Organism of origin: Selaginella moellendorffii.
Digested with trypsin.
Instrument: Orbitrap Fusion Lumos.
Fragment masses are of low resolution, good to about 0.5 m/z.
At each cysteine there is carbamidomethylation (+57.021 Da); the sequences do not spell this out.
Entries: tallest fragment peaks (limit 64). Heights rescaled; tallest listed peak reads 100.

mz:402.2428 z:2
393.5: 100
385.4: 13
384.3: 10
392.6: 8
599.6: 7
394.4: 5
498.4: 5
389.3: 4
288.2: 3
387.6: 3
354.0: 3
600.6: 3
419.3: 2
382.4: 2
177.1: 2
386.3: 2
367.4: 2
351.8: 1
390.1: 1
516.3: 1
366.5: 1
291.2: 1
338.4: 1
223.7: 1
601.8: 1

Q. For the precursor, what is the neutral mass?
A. Neutral mass = 2 × (m/z − 1.00728) = 802.471 Da.

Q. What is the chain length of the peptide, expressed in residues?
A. It contains 7 residues.

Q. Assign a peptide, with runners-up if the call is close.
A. GFTLPIR, probability 95%

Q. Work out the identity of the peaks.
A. y3+ (385.4), y3+ isotope (386.3), prec-H2O++ (393.5), b4+ (419.3), b5+ (516.3)